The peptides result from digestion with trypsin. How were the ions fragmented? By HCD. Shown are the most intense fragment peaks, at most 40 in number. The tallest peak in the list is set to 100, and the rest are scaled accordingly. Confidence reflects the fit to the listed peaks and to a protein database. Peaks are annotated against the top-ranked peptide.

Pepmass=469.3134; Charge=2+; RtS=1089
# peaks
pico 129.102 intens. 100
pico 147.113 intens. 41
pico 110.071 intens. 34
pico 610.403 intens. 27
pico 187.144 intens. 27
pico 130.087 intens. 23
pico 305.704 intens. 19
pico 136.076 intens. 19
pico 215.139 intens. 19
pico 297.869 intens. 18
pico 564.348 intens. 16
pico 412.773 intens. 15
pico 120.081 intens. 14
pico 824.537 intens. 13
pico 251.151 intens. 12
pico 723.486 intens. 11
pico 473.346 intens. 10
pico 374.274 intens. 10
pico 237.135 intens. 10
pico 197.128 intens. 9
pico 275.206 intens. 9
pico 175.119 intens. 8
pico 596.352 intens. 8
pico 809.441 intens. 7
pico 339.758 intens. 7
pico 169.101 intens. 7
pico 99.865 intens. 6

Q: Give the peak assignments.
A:
110.07: Imm-H
129.10: y1-18
130.09: y1-17
147.11: y1
187.14: a2
197.13: b2-18
215.14: b2
237.14: int HV
251.15: int IH
275.21: y2
305.70: y5^2
374.27: y3
412.77: y7^2
473.35: y4
564.35: b5
610.40: y5
723.49: y6
824.54: y7

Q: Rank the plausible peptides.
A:
1. LTIHVVKK: 99%

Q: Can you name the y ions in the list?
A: y1, y2, y3, y4, y5, y6 and y7.

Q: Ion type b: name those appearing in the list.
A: b2 and b5.